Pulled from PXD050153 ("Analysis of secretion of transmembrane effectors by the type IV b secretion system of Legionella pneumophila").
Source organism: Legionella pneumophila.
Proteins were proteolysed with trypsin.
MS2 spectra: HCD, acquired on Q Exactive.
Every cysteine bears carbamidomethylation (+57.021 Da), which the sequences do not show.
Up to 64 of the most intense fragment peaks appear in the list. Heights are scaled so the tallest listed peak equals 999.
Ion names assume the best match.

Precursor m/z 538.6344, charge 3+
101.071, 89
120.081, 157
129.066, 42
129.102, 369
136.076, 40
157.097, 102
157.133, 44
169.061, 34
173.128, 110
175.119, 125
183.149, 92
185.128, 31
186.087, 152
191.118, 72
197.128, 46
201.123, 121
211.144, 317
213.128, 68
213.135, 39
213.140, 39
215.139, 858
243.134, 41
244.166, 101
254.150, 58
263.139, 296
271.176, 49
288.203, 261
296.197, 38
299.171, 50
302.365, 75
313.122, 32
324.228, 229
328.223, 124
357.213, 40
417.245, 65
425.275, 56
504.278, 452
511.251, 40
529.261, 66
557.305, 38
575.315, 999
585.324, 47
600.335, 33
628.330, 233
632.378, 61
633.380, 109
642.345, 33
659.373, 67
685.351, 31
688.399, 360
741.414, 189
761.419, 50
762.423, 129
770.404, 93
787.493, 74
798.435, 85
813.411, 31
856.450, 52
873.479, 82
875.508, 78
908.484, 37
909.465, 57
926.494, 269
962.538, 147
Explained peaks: 175.119 (y(1)); 288.203 (y(2)); 417.245 (y(3)); 504.278 (y(4)); 575.315 (y(5)); 688.399 (y(6)); 873.479 (y(8)); 157.097 (b(2)); 529.261 (b(5)); 628.330 (b(6)); 741.414 (b(7)); 798.435 (b(8)); 926.494 (b(9)); 271.176 (y(2)-NH3); 557.305 (y(5)-H2O); 856.450 (y(8)-NH3); 511.251 (b(5)-H2O); 908.484 (b(9)-H2O); 909.465 (b(9)-NH3); 129.102 (a(2)); 600.335 (a(6)); 157.133 (internal-IA-CO); 185.128 (internal-IA); 186.087 (internal-GQ); 215.139 (internal-EI-CO); 243.134 (internal-EI); 299.171 (internal-LGQ); 357.213 (internal-KQ(deam)V); 101.071 (imm(Q))
Call: GVDKQ(deam)VLGQIASEIR, probability 98%
Chemical formula: C69H120N20O24 | Precursor error: +1.8 ppm | Bond coverage: 11 of 14 | Source protein: Large ribosomal subunit protein uL6 (rplF, Q5ZYM8) | Position in protein: 137-151 | Species: Legionella pneumophila | Observed mass: 1612.881 Da | Stretches of unproven order: G1-V2, D3-Q5